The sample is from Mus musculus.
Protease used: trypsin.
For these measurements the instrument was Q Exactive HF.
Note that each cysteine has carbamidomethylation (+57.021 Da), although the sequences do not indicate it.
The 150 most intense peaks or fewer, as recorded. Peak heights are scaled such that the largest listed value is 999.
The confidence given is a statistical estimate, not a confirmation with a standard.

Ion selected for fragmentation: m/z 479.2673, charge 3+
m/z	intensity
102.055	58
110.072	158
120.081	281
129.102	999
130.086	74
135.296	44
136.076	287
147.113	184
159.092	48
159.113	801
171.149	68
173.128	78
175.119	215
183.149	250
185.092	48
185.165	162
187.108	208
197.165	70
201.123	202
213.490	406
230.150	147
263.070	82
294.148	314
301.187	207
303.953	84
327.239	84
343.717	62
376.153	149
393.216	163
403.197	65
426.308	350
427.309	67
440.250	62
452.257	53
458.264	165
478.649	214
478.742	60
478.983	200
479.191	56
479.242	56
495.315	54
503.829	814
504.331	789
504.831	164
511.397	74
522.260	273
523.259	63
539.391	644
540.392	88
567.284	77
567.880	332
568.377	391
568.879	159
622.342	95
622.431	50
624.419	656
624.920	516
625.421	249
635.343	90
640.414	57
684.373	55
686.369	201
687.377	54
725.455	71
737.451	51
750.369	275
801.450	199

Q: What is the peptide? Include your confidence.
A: KVVVLM(ox)DLEVM(ox)K - confident, 99%

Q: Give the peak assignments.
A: 102.055 (imm(E)); 129.102 (y1-H2O+); 130.086 (y1-NH3+); 147.113 (y1+); 230.150 (y2-CH4SO+); 294.148 (y2+); 327.239 (b3+); 343.717 (b6++); 376.153 (int LM(ox)D); 393.216 (y3+); 426.308 (b4+); 427.309 (b4+ M+1); 458.264 (y4-CH4SO+); 511.397 (a5+); 522.260 (y4+); 523.259 (y4+ M+1); 539.391 (b5+); 540.392 (b5+ M+1); 622.431 (b6-CH4SO+); 635.343 (y5+); 686.369 (y6-CH4SO+); 687.377 (y6-CH4SO+ M+1); 737.451 (b7-CH4SO+); 750.369 (y6+); 801.450 (b7+)

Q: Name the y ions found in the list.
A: y1, y2, y3, y4, y5 and y6.

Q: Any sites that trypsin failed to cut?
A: Yes, 1; the enzyme did not cut after K1.

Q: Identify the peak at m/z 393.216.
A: Assignment for m/z 393.216: y3+, i.e. the last 3 residues (VMK), charge 1+.